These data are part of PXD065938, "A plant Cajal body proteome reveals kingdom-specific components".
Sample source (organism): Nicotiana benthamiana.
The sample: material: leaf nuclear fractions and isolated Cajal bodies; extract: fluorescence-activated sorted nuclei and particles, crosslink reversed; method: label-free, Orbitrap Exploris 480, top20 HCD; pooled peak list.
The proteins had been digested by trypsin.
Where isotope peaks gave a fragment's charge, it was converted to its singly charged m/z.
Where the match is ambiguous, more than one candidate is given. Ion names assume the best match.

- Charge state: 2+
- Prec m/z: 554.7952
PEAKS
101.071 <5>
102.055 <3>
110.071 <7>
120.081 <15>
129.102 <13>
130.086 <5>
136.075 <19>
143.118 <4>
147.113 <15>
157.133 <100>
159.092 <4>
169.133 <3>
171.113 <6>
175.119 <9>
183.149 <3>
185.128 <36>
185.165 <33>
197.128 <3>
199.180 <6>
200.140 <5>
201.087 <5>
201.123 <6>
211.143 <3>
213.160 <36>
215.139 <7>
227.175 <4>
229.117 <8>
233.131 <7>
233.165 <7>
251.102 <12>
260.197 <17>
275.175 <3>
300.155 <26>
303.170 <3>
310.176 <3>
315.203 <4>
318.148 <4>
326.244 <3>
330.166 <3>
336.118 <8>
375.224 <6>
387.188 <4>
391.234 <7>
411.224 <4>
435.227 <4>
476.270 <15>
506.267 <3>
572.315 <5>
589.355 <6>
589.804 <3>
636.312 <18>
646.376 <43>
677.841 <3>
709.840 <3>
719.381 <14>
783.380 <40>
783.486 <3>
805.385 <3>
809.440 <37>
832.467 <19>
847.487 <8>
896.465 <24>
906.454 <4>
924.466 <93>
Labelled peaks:
| m/z | ion |
|---|---|
| 147.113 | y1+ |
| 260.197 | y2+ |
| 375.224 | y3+ |
| 476.270 | y4+ |
| 589.355 | y5+ |
| 646.376 | y6+ |
| 809.440 | y7+ |
| 924.466 | y8+ |
| 185.128 | b2+ |
| 300.155 | b3+ |
| 129.102 | y1-H2O+ |
| 130.086 | y1-NH3+ |
| 906.454 | y8-H2O+ |
| 157.133 | a2+ |
| 143.118 | internal GI-CO |
| 171.113 | internal GI |
| 197.128 | internal IT-H2O |
| 201.123 | internal LD-CO |
| 215.139 | internal IT |
| 229.117 | internal LD |
| 330.166 | internal ITD |
| 336.118 | internal DYG |
| 387.188 | internal GITD |
| 136.075 | Imm-Y |
Ranking: {"ALDYGITDLK": "secure"}
Calculated monoisotopic mass: 1107.5812 Da
Mass error: -4.8 ppm
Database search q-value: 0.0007
Residues the ladder does not order: A1-L2